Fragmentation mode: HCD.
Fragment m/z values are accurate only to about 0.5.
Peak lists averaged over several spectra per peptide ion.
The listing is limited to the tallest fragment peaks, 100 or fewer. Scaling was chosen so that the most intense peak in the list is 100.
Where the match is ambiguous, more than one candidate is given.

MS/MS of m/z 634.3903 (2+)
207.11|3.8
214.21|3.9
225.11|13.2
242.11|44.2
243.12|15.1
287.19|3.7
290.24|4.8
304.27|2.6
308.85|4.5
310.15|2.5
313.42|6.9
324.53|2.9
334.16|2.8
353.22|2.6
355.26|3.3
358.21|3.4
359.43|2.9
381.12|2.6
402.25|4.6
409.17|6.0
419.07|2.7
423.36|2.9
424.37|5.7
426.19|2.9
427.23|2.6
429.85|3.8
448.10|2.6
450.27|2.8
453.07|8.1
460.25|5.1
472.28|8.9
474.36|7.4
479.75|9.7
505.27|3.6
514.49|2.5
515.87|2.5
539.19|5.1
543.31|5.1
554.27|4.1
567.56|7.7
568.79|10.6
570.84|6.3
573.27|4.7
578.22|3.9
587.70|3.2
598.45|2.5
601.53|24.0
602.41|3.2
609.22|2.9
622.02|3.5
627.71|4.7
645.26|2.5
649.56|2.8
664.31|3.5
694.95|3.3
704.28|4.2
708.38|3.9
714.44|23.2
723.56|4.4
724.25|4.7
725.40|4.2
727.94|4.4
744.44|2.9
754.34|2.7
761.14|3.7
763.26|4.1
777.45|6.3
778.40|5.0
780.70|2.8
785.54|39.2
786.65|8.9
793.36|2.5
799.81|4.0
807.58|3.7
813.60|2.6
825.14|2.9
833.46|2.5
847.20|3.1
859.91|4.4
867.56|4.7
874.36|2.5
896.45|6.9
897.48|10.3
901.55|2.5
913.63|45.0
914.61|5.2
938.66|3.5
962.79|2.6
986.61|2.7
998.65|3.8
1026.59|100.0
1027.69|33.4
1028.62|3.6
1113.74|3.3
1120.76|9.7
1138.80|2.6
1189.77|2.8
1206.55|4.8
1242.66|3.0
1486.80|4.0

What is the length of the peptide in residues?
Peptide length = 11 residues.

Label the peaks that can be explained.
a2	214.21
b2-NH3	225.11
b2	242.11
b3	355.26
y4	472.28
b5	554.27
y10-H2O++	568.79
y5	601.53
y5 isotope	602.41
y6	714.44
y7	785.54
y7 isotope	786.65
b8	867.56
y8	913.63
y8 isotope	914.61
y9	1026.59
y9 isotope	1027.69

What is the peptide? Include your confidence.
LQLQALEALLR, confident, 99%